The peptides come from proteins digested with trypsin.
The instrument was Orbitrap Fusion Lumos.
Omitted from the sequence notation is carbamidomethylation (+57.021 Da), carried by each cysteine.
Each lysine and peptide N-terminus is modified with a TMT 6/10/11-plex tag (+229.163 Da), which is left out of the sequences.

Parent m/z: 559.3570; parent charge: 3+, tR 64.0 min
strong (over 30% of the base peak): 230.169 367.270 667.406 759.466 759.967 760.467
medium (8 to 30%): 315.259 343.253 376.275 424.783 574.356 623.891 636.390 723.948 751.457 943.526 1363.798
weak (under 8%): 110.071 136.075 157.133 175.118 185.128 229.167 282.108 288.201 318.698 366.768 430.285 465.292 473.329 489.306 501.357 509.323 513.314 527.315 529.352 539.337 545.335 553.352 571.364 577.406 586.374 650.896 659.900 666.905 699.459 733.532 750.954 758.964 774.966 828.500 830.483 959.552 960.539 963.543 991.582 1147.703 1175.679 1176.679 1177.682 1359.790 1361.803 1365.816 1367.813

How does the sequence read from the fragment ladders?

Precursor: m/z 559.3570; charge: 3+; neutral mass: 1675.049 Da.

y series, C-terminal residue first, counted from water plus a proton (19.018):
y1 376.275: +357.257 = K(+229.16)
y2 733.532: +357.257 = K(+229.16)
y(n) 1147.703: +414.171 = an unread stretch
MH+ exceeds the last y ion by 528.35, corresponding to an unread stretch

Series: b; read from: N-terminus; start: a proton (1.007):
b1 343.253: +342.246 = L/I with the terminal +229.16
b2 430.285: +87.032 = S
b3 529.352: +99.067 = V
b4 586.374: +57.022 = G
b5 699.459: +113.085 = L/I
b6 828.500: +129.041 = E
b7 943.526: +115.026 = D
From the last b ion up to MH+ less water: 714.52 = maybe K(+229.16) + K(+229.16)

The matched peptide is LSVGLEDKK, calculated mass 1675.049 Da. The mass differences alone cannot distinguish L from I.

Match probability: 0.99
Annotated peaks:
mz,ion
230.169,tag ion
315.259,a1
343.253,b1
367.270,y2++
376.275,y1
424.783,y3++
430.285,b2
489.306,y4++
501.357,a3
529.352,b3
553.352,prec-H2O+++
574.356,y6++
586.374,b4
623.891,y7++
650.896,b8++
667.406,y8++
699.459,b5
733.532,y2
828.500,b6
943.526,b7
1147.703,y6